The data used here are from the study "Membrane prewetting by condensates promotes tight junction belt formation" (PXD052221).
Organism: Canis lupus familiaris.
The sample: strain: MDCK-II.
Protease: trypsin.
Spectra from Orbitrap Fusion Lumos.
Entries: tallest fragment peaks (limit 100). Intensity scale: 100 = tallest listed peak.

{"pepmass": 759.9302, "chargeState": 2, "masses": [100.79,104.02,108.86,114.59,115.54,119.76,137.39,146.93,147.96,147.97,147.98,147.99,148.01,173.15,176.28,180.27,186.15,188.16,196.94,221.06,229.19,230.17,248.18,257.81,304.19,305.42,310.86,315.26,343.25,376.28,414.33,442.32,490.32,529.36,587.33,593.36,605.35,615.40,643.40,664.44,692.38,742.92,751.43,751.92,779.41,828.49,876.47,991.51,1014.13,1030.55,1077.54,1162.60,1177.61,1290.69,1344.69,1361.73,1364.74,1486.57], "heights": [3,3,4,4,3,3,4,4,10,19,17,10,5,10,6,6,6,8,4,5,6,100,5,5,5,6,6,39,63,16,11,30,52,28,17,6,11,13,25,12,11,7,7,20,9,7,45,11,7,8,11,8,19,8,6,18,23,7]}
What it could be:
* (tmt)-LVSNPSSDNK(tmt) - 99%
PTMs: a TMT 6/10/11-plex tag on the N-terminus and a TMT 6/10/11-plex tag on K10 | Elemental formula: C59[13C]8H113N15[15N]2O22 | Calculated monoisotopic mass: 1517.8455 Da | Precursor error: +0.2 ppm | Bonds covered: 9 of 9 | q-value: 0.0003 | Measured neutral mass: 1517.846 Da
Peak annotations: 230.17 intact tag | 315.26 a1 | 343.25 b1 | 376.28 y1 | 414.33 a2 | 442.32 b2 | 490.32 y2 | 529.36 b3 | 605.35 y3 | 615.40 a4 | 643.40 b4 | 692.38 y4 | 779.41 y5 | 876.47 y6 | 1077.54 y8